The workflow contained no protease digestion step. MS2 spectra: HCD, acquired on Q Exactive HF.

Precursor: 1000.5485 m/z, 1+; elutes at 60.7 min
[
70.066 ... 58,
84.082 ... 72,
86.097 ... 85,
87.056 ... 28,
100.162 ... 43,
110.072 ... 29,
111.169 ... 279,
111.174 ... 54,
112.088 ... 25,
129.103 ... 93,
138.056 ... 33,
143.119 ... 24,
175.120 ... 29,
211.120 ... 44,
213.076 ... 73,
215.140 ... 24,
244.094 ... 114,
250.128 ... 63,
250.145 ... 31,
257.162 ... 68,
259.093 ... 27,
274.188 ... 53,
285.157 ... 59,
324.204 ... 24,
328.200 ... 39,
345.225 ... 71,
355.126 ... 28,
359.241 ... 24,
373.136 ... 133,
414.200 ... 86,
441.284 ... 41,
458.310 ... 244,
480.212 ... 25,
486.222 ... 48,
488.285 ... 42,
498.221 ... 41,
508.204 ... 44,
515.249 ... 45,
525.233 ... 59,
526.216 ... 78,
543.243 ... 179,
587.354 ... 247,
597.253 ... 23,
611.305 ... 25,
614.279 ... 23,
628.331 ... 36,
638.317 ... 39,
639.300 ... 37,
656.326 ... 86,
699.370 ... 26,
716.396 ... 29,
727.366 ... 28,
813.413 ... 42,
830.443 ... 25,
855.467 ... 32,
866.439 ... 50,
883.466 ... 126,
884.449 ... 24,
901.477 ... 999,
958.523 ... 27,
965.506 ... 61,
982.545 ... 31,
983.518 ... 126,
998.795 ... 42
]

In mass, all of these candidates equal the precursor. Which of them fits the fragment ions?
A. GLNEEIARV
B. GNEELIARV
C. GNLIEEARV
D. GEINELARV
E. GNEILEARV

Pick A, GLNEEIARV.

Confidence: secure
Fragment ions:
274.188  y2
345.225  y3
458.310  y4
587.354  y5
716.396  y6
830.443  y7
285.157  b3
414.200  b4
543.243  b5
656.326  b6
727.366  b7
883.466  b8
441.284  y4-NH3
699.370  y6-NH3
813.413  y7-NH3
525.233  b5-H2O
526.216  b5-NH3
638.317  b6-H2O
639.300  b6-NH3
866.439  b8-NH3
143.119  a2
257.162  a3
515.249  a5
628.331  a6
855.467  a8
983.518  precursor-NH3
244.094  internal-NE
259.093  internal-EE
355.126  internal-NEE-H2O
373.136  internal-NEE
486.222  internal-LNEE
86.097  imm(L/I)
87.056  imm(N)
112.088  imm(R-NH3)